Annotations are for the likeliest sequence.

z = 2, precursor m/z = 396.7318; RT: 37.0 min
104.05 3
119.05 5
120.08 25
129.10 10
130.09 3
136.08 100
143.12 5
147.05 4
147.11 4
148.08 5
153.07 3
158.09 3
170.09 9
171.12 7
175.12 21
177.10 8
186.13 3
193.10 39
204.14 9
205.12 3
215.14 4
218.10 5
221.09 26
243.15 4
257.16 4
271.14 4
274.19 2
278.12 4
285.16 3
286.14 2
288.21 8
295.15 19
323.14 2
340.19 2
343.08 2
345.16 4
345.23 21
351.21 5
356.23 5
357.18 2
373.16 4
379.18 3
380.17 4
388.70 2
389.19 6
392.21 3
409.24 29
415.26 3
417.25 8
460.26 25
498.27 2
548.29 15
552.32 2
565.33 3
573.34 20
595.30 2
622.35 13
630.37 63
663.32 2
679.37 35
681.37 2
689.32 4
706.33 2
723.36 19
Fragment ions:
y1 +R: 175.12
y3 +PH: 409.24
y5 +GV: 565.33
y6 +G: 622.35
y7 +G: 679.37
y7(2+): 340.19
b2 +LG: 171.12
b4 +GG: 285.16
y1-17: 158.09
y3-17: 392.21
a2: 143.12
a4: 257.16
int. GGGV: 271.14
Top hit: LGGGVPHR
Probability correct: 99%
Also possible: n/a
Calculated monoisotopic mass: 791.4402 Da; Precursor mass error: +11.1 ppm; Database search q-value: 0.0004; Order not shown by the fragments: P6-H7

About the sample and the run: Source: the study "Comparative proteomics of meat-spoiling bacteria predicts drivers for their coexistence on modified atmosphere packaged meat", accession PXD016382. The sample: material: bacterial cells; medium: meat simulation medium; time: exponential growth phase. Protein cleavage by trypsin. Precursors were fragmented using HCD; instrument: Q Exactive HF-X.